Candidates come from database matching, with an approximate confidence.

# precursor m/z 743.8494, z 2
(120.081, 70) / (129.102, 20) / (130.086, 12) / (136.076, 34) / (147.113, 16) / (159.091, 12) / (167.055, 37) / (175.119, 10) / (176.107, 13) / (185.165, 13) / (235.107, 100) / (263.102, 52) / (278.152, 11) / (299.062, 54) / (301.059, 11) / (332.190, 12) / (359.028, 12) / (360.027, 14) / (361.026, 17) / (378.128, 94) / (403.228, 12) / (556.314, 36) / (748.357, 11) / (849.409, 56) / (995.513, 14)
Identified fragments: y1 (147.113); y3 (332.190); y4 (403.228); y7 (748.357); y8 (849.409); b2 (263.102); b3 (378.128); y1-H2O (129.102); y1-NH3 (130.086); a2 (235.107); imm(F) (120.081)
Best match: DFDFITMDVAGQK, 99%
Precursor error: +2.2 ppm | Share of listed intensity explained: 61% | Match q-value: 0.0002 | Observed mass: 1485.684 Da

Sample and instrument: In terms of species, the sample is from Caenorhabditis elegans. Sample conditions: material: whole animals, neuronal proteins labelled by TurboID; genotype: pan-neuronal pkc-1(A160E) gain of function; pan-neuronal TurboID; time: young adult; extract: streptavidin-enriched proteins, total peptides. Proteolysis was carried out with trypsin. The mass spectrometer used was Q Exactive HF, with HCD as the fragmentation method.